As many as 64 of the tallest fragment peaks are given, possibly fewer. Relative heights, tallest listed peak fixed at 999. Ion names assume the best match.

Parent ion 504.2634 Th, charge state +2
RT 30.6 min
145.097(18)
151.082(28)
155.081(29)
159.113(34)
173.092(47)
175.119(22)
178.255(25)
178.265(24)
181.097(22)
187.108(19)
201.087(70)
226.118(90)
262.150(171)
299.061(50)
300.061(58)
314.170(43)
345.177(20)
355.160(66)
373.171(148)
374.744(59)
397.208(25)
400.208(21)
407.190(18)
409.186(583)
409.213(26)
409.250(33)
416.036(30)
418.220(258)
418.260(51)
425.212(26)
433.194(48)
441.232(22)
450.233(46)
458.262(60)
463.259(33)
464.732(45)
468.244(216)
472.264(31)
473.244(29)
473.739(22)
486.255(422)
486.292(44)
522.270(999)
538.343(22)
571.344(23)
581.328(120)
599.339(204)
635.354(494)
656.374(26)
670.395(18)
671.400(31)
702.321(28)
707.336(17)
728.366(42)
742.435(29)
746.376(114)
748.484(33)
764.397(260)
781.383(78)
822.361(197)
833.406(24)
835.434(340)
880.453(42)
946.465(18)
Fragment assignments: y1 +R 175.119; y2 +S 262.150; y3 +M[+15.9949] 409.186; y4 +I 522.270; y5 +L 635.354; y6 +E 764.397; y7 +A 835.434; y7++ 418.220; b2 +AT 173.092; b4 +AE 373.171; b5 +L 486.255; b6 +I 599.339; b7 +M[+15.9949] 746.376; b8 +S 833.406; y7-H2O++ 409.213; b2-H2O 155.081; b3-H2O 226.118; b4-H2O 355.160; b5-H2O 468.244; b6-H2O 581.328; b7-H2O 728.366; a2 145.097; a4 345.177; a5 458.262; a6 571.344; precursor-CH4SO++ 472.264; int AE 201.087; int AEL 314.170
Call: ATAELIM[+15.9949]SR (secure, 99%)
Calculated mass: 1006.5117 Da
Cleavages seen: 7 of 8
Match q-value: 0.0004
Species: Homo sapiens
Observed mass: 1006.512 Da

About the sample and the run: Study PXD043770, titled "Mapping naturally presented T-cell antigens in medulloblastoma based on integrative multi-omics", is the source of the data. The specimen is from Homo sapiens. The sample: material: brain tumor tissue; clinical group: medulloblastoma; extract: HLA class I immunoprecipitation (W6/32). Enzyme field: none; sample not digested. Acquired on Orbitrap Fusion Lumos with CID.